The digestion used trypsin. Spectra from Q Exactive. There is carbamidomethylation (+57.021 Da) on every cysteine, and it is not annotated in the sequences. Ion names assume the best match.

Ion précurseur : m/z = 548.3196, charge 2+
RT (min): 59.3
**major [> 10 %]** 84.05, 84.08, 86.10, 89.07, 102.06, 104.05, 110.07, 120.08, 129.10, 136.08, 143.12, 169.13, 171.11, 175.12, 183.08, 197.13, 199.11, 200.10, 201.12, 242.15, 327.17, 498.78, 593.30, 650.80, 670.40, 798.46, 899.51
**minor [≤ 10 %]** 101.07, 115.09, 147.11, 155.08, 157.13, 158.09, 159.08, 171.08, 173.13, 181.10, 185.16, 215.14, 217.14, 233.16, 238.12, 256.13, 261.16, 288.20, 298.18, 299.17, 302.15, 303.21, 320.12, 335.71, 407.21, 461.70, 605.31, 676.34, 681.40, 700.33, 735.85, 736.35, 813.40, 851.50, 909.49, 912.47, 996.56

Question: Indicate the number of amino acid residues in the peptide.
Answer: Peptide length = 10 residues.

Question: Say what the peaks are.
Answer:
immonium L/I	86.10
y1-NH3	158.09
a2	169.13
y1	175.12
b2	197.13
int. PTG-H2O	238.12
int. PTG	256.13
y2	288.20
b3	298.18
int. PTGA	327.17
y5(2+)	335.71
y9(2+)	498.78
y5	670.40
y7	798.46
y8	899.51
y9	996.56

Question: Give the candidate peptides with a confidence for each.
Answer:
  VPTGAPVWLR, firm

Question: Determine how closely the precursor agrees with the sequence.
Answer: The calculated m/z comes out at 548.3191, for an error of +0.9 ppm.

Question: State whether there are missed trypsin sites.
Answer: Count: 0.

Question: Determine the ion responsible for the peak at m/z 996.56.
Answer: The identity of the m/z 996.56 peak is y9: the last 9 residues (PTGAPVWLR), charge 1+.